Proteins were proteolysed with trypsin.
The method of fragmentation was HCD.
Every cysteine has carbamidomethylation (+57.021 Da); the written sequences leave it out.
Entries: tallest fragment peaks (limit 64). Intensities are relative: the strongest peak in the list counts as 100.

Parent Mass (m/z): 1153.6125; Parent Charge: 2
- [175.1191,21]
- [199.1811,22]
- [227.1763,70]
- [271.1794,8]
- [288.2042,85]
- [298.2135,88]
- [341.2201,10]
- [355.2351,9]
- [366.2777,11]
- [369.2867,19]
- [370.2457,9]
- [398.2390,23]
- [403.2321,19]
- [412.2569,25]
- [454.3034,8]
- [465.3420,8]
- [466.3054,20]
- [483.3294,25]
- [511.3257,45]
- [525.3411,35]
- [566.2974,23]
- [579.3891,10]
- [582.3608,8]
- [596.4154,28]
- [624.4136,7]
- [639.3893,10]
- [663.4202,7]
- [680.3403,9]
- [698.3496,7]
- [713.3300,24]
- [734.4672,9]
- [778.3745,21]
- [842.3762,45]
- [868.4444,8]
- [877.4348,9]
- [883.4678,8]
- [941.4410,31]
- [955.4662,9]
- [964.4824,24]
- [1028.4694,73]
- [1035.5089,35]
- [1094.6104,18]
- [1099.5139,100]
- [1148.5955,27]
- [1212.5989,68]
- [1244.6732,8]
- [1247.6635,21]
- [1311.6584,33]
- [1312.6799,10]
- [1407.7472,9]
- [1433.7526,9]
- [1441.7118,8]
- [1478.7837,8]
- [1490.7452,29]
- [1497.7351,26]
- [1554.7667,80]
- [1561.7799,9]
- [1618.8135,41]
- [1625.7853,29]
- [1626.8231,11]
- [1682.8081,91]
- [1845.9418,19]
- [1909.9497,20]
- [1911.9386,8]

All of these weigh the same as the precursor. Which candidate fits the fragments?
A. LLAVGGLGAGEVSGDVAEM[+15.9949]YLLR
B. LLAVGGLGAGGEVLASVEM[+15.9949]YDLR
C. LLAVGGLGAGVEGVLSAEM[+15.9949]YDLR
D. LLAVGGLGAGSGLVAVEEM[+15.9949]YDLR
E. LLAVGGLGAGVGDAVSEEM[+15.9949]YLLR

Candidate B, LLAVGGLGAGGEVLASVEM[+15.9949]YDLR. Compare the matched b and y ions: 13 for A, 23 for B, 19 for C, 17 for D and 13 for E.

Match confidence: almost certain
Peak annotations:
  175.1191 y1
  199.1811 a2
  227.1763 b2
  271.1794 y2-17
  288.2042 y2
  298.2135 b3
  341.2201 int(LAVG)
  403.2321 y3
  454.3034 b5
  483.3294 a6
  511.3257 b6
  566.2974 y4
  596.4154 a7
  624.4136 b7
  663.4202 b8-18
  713.3300 y5
  734.4672 b9-18
  778.3745 y6-64
  842.3762 y6
  941.4410 y7
  955.4662 y19(2+)
  964.4824 y8-64
  1028.4694 y8
  1035.5089 y9-64
  1094.6104 b13
  1099.5139 y9
  1148.5955 y10-64
  1212.5989 y10
  1247.6635 y11-64
  1311.6584 y11
  1490.7452 y14-64
  1497.7351 y13
  1554.7667 y14
  1618.8135 y16-64
  1625.7853 y15
  1682.8081 y16
  1845.9418 y19-64
  1909.9497 y19